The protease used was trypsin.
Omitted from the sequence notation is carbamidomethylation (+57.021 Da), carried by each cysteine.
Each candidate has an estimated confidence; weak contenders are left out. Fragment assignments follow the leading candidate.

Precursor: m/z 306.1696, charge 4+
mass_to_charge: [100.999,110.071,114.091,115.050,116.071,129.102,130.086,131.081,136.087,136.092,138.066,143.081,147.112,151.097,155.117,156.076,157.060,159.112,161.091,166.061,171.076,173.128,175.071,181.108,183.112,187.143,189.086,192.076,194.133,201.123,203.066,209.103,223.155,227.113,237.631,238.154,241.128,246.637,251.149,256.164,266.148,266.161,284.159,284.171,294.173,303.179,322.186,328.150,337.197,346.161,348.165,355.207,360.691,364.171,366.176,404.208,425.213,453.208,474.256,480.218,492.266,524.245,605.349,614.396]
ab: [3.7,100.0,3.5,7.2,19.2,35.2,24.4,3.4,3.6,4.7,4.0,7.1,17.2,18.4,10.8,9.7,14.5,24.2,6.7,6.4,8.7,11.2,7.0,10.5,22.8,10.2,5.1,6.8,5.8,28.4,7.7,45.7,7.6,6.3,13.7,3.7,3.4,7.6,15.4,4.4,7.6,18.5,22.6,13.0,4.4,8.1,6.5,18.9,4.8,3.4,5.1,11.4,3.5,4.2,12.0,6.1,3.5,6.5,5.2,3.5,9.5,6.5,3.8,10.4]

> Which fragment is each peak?
y1 = 147.112, y2 = 284.171, y3 = 355.207, y4 = 492.266, y4^2 = 246.637, y5 = 605.349, y5^2 = 303.179, y6^2 = 360.691, y7^2 = 404.208, b2 = 201.123, y1-H2O = 129.102, y1-NH3 = 130.086, y2-H2O = 266.161, y3-H2O = 337.197, y4-H2O = 474.256, b2-H2O = 183.112, b3-H2O = 284.159, a2 = 173.128, int. LHA = 322.186, int. HAH = 346.161, int. DLH = 366.176, int. SDLH = 453.208, immonium H = 110.071

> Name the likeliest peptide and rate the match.
LSTLSDLHAHK
Probability: 99%

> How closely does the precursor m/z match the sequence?
m/z calculated: 306.1701. Resulting error: -1.7 ppm.

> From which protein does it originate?
Hemoglobin subunit alpha-1/2 (Hba1, P01946), residues 81 to 91 (not unique: other genes encoding it, 4).

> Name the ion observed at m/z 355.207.
Ion: y3. m/z: 355.207. Corresponds to the last 3 residues (AHK), charge 1+.

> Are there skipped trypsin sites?
No.